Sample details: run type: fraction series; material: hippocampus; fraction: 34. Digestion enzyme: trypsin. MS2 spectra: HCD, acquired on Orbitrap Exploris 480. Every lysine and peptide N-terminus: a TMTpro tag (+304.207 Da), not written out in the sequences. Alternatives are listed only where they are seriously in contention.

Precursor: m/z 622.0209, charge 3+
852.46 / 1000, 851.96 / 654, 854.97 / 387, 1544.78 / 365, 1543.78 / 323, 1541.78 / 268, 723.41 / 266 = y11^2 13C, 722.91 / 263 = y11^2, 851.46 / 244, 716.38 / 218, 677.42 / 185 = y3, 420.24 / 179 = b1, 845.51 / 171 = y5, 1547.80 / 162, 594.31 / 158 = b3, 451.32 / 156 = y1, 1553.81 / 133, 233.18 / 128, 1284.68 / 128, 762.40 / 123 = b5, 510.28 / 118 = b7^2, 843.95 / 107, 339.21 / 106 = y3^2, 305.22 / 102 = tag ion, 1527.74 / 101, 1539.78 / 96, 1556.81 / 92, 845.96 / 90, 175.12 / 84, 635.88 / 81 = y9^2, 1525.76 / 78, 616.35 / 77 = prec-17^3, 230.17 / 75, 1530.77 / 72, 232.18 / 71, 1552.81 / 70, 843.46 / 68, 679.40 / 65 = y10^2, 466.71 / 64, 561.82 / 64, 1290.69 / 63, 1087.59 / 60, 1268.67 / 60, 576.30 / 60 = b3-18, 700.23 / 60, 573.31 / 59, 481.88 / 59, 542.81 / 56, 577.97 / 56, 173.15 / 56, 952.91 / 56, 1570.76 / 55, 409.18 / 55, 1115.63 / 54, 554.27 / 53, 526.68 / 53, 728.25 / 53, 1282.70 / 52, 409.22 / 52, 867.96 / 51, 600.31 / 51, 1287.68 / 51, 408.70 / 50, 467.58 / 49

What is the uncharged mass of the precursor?
Evaluating 3 × (m/z − 1.00728) gives 1863.041 Da.

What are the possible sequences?
DSSPATRPAPEK (99%)

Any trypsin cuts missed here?
Count: 0.

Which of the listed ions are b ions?
b1, b3, b5 and b7.

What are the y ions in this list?
y1, y3, y5, y9, y10 and y11.

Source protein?
Centrosomal protein of 170 kDa protein B (Cep170b, Q80U49), residues 508 to 519.